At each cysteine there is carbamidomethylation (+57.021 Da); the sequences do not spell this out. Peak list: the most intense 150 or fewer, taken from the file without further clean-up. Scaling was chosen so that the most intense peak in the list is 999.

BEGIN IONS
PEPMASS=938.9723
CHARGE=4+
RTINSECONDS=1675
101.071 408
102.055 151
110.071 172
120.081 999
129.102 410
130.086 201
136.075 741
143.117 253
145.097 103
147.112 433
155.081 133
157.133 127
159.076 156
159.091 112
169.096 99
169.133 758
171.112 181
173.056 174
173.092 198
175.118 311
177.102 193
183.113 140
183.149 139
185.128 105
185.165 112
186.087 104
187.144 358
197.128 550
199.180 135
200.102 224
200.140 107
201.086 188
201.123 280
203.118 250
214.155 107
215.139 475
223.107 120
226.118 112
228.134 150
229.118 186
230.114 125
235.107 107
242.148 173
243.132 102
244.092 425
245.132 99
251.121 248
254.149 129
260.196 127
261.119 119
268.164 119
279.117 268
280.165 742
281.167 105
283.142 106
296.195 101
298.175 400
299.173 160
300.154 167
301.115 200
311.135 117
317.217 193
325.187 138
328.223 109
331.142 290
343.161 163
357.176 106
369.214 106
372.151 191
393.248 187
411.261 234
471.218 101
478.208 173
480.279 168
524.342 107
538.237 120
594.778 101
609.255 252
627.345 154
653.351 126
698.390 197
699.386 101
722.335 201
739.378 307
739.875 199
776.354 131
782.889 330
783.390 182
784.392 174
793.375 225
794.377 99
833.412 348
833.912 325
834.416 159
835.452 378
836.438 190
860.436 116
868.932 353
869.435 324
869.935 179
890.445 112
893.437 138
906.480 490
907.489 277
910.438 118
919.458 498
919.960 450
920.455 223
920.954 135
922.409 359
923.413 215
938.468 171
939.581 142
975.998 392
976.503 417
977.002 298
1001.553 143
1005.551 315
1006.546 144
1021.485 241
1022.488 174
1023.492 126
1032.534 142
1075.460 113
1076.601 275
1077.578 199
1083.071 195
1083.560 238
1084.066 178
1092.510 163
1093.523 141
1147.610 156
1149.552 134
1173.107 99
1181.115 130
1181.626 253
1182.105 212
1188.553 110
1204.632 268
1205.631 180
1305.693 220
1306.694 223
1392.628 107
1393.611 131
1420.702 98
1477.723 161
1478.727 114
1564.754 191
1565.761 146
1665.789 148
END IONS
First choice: FMAQMLAEVAGDQPVTILTATSGDTGAAVAHAFYGLK [confident, 99%]
PTMs: none
Formula: C167H262N42O52S2
Monoisotopic mass: 3751.8590 Da
Mass error: +0.3 ppm
Cleavages seen: 32 of 36
Annotated peaks:
101.071 imm(Q)
102.055 imm(E)
110.071 imm(H)
120.081 imm(F)
129.102 y1-H2O
130.086 y1-NH3
136.075 imm(Y)
143.117 int VA-CO
145.097 int TA-CO
147.112 y1
155.081 int TA-H2O
157.133 int LA-CO
159.076 int TG
169.133 int PV-CO
171.112 int VA
173.056 int GD
173.092 int TA
183.113 int VT-H2O
185.128 int LA
187.144 int TI-CO
197.128 int PV
200.102 int AQ
201.086 int AE
201.123 int VT
215.139 int TI
226.118 int QP
228.134 int VAG
229.118 int EV
230.114 int TGA
242.148 int AAV
244.092 int DQ
245.132 int ML
251.121 a2
260.196 y2
279.117 b2
280.165 int PVT-H2O
281.167 int PVT-H2O iso1
298.175 int PVT
299.173 int GAAV
300.154 int AEV
301.115 int GDQ
317.217 y3
325.187 int QPV
328.223 int TIL
331.142 int MAQ
343.161 int VAGD
357.176 int EVAG
372.151 int AGDQ
411.261 int PVTI
478.208 b4
480.279 y4
524.342 int PVTIL
609.255 b5
627.345 y5
653.351 y13^2
698.390 y6
722.335 b6
739.378 y15^2
739.875 y15^2 iso1
776.354 b7-NH3
782.889 y16^2
783.390 y16^2 iso1
793.375 b7
794.377 b7 iso1
833.412 y17^2
833.912 y17^2 iso1
834.416 y17^2 iso2
835.452 y7
860.436 y18-NH3^2
868.932 y18^2
869.435 y18^2 iso1
869.935 y18^2 iso2
906.480 y8
907.489 y8 iso1
910.438 y19-H2O^2
919.458 y19^2
919.960 y19^2 iso1
920.455 y19^2 iso2
920.954 y19^2 iso3
922.409 b8
923.413 b8 iso1
975.998 y20^2
976.503 y20^2 iso1
977.002 y20^2 iso2
1005.551 y9
1006.546 y9 iso1
1021.485 b9
1022.488 b9 iso1
1023.492 b9 iso2
1032.534 y21^2
1076.601 y10
1083.071 y22^2
1092.510 b10
1093.523 b10 iso1
1147.610 y11
1149.552 b11
1181.115 y24^2
1181.626 y24^2 iso1
1204.632 y12
1205.631 y12 iso1
1305.693 y13
1306.694 y13 iso1
1392.628 b13
1420.702 y14
1477.723 y15
1478.727 y15 iso1
1564.754 y16
1565.761 y16 iso1
1665.789 y17

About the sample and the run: Enzyme used for proteolysis: trypsin. Acquisition details: instrument Q Exactive HF, fragmentation HCD.